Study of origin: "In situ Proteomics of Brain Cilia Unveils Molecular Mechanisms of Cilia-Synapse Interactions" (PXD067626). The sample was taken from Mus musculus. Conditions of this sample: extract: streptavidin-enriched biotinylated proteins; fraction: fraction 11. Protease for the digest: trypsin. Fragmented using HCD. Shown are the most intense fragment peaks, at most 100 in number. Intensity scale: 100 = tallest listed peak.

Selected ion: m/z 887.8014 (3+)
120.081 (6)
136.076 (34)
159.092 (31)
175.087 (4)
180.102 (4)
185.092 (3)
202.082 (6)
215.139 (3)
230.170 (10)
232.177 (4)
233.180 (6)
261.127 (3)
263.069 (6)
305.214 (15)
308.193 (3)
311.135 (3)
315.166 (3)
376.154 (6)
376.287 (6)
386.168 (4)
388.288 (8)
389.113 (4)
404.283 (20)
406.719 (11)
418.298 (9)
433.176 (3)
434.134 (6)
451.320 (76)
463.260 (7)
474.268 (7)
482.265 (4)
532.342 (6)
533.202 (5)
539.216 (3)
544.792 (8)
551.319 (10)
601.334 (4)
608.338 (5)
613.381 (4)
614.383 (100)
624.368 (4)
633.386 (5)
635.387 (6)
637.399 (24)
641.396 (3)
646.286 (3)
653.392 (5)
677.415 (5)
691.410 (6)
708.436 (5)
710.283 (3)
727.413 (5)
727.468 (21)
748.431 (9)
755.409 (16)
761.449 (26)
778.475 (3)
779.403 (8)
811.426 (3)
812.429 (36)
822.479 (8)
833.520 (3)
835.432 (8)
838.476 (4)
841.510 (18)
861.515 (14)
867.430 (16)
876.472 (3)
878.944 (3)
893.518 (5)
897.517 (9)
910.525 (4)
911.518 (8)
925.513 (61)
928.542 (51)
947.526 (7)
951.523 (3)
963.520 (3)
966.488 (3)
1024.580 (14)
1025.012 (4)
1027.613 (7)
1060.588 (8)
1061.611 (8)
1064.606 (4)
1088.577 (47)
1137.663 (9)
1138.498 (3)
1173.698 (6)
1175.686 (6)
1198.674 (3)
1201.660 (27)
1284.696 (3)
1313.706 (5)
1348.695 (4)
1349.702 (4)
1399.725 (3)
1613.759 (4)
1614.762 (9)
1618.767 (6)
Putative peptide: [TMTpro]-VM[Oxidation]GFGLYLM[Oxidation]DGNVSNIYK[TMTpro]
Confidence: confident
Other candidates: none in contention
Chemical formula: C108[13C]14H191N23[15N]4O34S2; Bonds covered: 16 of 17; Protein: Cytoplasmic FMR1-interacting protein 2 (Cyfip2, Q5SQX6); Residues: 266-283
Peak assignments:
120.081  F immonium
136.076  Y immonium
202.082  internal SN
261.127  internal LM[Oxidation]
263.069  internal M[Oxidation]D
305.214  whole tag
315.166  internal SNI
376.154  internal LM[Oxidation]D
376.287  a1
386.168  internal DGNV
404.283  b1
433.176  internal LM[Oxidation]DG
434.134  internal M[Oxidation]DGN
451.320  y1
539.216  internal YLM[Oxidation]D
551.319  b2
608.338  b3
614.383  y2
691.410  b4-64
727.413  a4
727.468  y3
748.431  b5-64
755.409  b4
812.429  b5
841.510  y4
861.515  b6-64
897.517  a6
910.525  y5-18
911.518  y5-17
925.513  b6
928.542  y5
1024.580  b7-64
1027.613  y6
1060.588  a7
1088.577  b7
1137.663  b8-64
1198.674  y8
1201.660  b8
1284.696  b9-64
1313.706  y9
1348.695  b9
1349.702  b9 iso1
1399.725  b10-64